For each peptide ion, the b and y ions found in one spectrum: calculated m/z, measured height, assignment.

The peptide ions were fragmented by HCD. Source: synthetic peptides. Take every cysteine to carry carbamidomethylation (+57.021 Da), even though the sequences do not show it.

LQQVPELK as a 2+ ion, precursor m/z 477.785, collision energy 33
147.11 27 y1
242.15 29 b2
243.65 1 y4²⁺
260.20 34 y2
370.21 9 b3
389.24 3 y3
469.28 4 b4
486.29 100 y4
585.36 16 y5
713.42 18 y6
841.48 4 y7

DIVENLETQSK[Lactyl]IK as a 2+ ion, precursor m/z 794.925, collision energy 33
147.11 20 y1
229.12 100 b2
260.20 12 y2
328.19 22 b3
457.23 7 b4
460.31 15 y3
547.34 24 y4
571.27 5 b5
675.40 11 y5
684.36 6 b6
776.45 45 y6
905.49 53 y7
1018.58 17 y8
1132.62 33 y9
1261.66 31 y10
1360.73 9 y11

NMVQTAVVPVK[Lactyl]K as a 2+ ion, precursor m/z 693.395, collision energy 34
147.11 7 y1
246.09 39 b2
345.16 27 b3
347.23 30 y2
446.30 3 y3
473.22 1 b4
543.35 100 y4
642.42 21 y5
645.30 2 b6
741.49 11 y6
812.52 12 y7
913.57 21 y8
1041.63 10 y9
1140.70 7 y10

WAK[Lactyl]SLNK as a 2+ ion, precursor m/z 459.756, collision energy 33
147.11 47 y1
258.12 8 b2
261.16 48 y2
331.20 3 y5²⁺
374.24 19 y3
458.24 11 b3
461.27 52 y4
545.27 2 b4
661.39 62 y5
732.43 100 y6

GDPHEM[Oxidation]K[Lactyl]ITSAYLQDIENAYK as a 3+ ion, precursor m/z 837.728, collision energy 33
147.11 40 y1
310.18 18 y2
381.21 19 y3
442.18 23 b7²⁺
495.26 40 y4
536.21 8 b5
549.25 20 b9²⁺
592.77 10 b10²⁺
624.30 27 y5
628.28 9 b11²⁺
737.38 33 y6
852.41 65 y7
883.36 30 b7
980.47 100 y8
996.45 23 b8
1093.55 45 y9
1097.49 11 b9
1121.54 15 y18²⁺
1255.56 35 b11
1256.62 37 y10
1327.65 10 y11
1414.68 9 y12
1418.63 11 b12